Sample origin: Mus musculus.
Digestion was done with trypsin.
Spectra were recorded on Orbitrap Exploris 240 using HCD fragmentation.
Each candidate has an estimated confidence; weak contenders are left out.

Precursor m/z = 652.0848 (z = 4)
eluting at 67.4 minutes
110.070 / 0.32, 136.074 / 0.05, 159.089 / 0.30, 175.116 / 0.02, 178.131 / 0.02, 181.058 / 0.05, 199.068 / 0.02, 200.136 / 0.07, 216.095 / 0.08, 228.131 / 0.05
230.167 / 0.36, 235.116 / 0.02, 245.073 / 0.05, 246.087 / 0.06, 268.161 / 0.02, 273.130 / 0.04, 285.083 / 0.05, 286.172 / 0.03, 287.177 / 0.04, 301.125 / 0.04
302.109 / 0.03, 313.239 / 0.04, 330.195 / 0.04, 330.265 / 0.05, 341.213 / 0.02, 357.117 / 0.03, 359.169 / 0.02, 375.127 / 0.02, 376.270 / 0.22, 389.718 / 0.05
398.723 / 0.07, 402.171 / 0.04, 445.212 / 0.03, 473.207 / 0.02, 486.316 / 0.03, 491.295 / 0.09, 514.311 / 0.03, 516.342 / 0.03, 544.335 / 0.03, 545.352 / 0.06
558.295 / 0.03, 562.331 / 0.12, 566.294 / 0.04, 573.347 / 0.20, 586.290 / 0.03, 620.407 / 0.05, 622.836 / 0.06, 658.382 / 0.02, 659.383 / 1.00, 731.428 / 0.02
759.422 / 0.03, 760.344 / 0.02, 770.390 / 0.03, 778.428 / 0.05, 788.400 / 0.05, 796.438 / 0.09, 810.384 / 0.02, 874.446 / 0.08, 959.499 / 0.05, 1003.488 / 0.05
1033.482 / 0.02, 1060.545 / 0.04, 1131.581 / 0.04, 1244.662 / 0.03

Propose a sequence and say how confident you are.
SQK[+229.1629]WDEMNILATYHPADK[+229.1629]
ID confidence: confident

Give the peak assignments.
{"110.070": "imm(H)", "136.074": "imm(Y)", "159.089": "imm(W)", "199.068": "b2-NH3", "200.136": "int. NI-CO", "216.095": "b2", "228.131": "int. NI", "230.167": "tag ion", "235.116": "int. HP", "245.073": "int. DE", "246.087": "int. MN", "268.161": "int. LAT-H2O", "273.130": "int. YH-CO", "286.172": "int. LAT", "287.177": "b3 2+", "301.125": "int. YH", "302.109": "int. WD", "330.195": "y4 2+", "341.213": "int. NIL", "357.117": "int. EMN-H2O", "359.169": "int. MNI", "375.127": "int. EMN", "376.270": "y1", "389.718": "y5-H2O 2+", "398.723": "y5 2+", "402.171": "int. TYH", "473.207": "int. ATYH", "486.316": "int. QK[+229.1629]", "491.295": "y2", "516.342": "int. K[+229.1629]W-CO", "544.335": "int. K[+229.1629]W", "545.352": "a3", "562.331": "y3", "566.294": "y8 2+", "573.347": "b3", "622.836": "y9 2+", "659.383": "y4", "731.428": "a4", "759.422": "b4", "778.428": "y5-H2O", "788.400": "int. K[+229.1629]WDE", "796.438": "y5", "874.446": "b5", "959.499": "y6", "1003.488": "b6", "1060.545": "y7", "1131.581": "y8", "1244.662": "y9"}

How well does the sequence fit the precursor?
Compared with the calculated m/z (652.0926), the error amounts to -11.9 ppm.

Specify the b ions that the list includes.
b2, b3, b4, b5 and b6.

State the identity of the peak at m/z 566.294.
The peak at m/z 566.294 is assigned to y8 2+, which represents the last 8 residues (ATYHPADK), charge 2+.

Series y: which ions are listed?
y1, y2, y3, y4, y5, y6, y7, y8 and y9.